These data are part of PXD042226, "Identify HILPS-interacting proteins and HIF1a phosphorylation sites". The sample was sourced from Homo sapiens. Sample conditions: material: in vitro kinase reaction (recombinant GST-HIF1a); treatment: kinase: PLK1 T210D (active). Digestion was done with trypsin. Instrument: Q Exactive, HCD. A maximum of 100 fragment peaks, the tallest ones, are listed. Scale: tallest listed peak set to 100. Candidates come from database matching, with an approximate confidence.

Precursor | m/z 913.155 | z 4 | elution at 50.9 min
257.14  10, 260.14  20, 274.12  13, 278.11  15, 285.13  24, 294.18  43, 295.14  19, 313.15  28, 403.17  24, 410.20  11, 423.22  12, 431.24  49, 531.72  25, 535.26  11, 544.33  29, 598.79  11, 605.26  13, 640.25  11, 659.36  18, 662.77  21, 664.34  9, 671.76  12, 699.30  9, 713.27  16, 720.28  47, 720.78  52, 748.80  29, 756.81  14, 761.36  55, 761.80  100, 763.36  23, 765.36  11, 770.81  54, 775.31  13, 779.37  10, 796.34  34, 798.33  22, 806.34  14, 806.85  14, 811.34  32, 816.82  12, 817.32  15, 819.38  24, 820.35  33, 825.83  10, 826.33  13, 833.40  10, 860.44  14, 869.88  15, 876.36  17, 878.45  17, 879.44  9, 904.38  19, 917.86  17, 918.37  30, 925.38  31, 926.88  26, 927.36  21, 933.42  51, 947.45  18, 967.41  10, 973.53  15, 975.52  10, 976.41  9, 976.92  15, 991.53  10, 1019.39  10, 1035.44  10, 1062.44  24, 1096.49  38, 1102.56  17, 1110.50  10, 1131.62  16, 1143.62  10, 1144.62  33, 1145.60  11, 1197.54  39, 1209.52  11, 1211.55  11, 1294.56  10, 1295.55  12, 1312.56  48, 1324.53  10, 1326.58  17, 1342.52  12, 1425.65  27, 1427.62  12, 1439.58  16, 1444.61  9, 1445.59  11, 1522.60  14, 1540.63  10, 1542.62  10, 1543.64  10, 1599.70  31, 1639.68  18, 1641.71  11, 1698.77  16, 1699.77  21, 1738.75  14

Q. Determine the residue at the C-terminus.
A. Residue: lysine (K).

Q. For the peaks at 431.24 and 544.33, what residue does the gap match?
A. A difference of 113.09 is observed; it matches leucine or isoleucine (L/I), residue mass 113.08.

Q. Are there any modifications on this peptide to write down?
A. Yes, list propionamide on C19 and carbamidomethylation on C25.

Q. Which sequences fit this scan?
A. SPQPPVEEEDEHFDDTVVC[+71.0371]LDTYNC[+57.0215]DLHFK
Chance of being right: 90%

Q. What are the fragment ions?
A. 933.42 (y7) | 431.24 (y3) | 1312.56 (y10) | 294.18 (y2) | 1197.54 (y9) | 1096.49 (y8) | 1599.70 (y12) | 918.37 (b16-NH3²⁺) | 544.33 (y4) | 313.15 (b3) | 1425.65 (y11) | 926.88 (b16²⁺) | 819.38 (y6) | 403.17 (internal-C[+71.0371]LD) | 1699.77 (y13 13C) | 295.14 (b3-H2O) | 659.36 (y5) | 876.36 (b15²⁺) | 1698.77 (y13) | 423.22 (internal-PPVE) | 1295.55 (y10-NH3) | 410.20 (b4) | 1294.56 (y10-H2O) | 967.41 (b17-H2O²⁺) | 976.41 (b17²⁺)

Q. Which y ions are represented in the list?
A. y2, y3, y4, y5, y6, y7, y8, y9, y10, y11, y12 and y13.

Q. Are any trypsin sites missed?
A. Zero missed sites.

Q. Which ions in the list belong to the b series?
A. b3, b4, b15, b16 and b17.

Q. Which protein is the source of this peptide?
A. Heterogeneous nuclear ribonucleoprotein U (HNRNPU, Q00839), residues 271 to 300.